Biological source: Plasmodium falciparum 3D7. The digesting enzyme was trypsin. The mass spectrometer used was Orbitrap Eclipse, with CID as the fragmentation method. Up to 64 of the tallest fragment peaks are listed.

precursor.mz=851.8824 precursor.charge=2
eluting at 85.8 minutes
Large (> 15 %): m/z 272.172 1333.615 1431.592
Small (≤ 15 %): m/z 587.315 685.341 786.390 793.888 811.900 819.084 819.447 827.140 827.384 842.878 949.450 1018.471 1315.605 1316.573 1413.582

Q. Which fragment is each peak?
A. {"272.172": "y2", "587.315": "y5", "685.341": "b3", "786.390": "b4", "842.878": "precursor-H2O++", "949.450": "b5", "1018.471": "b6-H3PO4", "1316.573": "b8", "1333.615": "b9-H3PO4", "1413.582": "b9-H2O", "1431.592": "b9"}

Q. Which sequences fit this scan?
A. [TMT6plex]-EYYTYS[Phospho]SIDPR
Confidence in the match: 0.98

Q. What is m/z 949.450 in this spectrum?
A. The ion at m/z 949.450 is b5, corresponding to the first 5 residues (EYYTY), charge 1+.

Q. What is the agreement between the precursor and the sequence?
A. The computed m/z is 851.8818; the error is therefore +0.7 ppm.

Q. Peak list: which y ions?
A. y2 and y5.

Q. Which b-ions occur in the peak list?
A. b3, b4, b5, b8 and b9.